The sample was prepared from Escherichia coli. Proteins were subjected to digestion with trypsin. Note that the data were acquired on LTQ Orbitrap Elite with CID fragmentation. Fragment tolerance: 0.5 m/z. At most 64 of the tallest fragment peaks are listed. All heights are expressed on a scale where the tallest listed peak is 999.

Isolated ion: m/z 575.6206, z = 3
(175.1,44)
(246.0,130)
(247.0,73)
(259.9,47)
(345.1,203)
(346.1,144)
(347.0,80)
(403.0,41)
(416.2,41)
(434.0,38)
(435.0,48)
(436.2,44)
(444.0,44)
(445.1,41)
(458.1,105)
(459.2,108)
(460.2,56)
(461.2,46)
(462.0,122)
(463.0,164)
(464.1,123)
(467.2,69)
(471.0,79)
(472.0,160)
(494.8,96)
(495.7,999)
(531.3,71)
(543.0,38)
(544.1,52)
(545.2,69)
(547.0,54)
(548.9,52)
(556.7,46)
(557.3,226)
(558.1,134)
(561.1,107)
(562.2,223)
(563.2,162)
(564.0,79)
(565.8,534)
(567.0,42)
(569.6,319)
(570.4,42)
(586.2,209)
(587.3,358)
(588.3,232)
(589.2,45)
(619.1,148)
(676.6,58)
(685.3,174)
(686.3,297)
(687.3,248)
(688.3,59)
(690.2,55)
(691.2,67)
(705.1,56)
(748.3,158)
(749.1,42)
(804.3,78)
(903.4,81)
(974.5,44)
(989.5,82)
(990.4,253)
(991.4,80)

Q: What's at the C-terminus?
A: Arginine [R].

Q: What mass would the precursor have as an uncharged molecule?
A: By the relation M = (m/z − 1.00728) × 3, M is 1723.840 Da.

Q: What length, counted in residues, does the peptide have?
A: The peptide has 15 residues.

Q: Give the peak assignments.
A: y1+ at 175.1 | b5+ at 562.2 | b6+ at 691.2 | b9+ at 990.4 | b9++ at 495.7 | b5-NH3+ at 545.2 | b9+ 13C at 991.4

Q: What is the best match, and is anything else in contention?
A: QAPQHEDALM(+15.99)TLAQR, probability 0.95

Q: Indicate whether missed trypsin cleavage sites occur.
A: None were missed.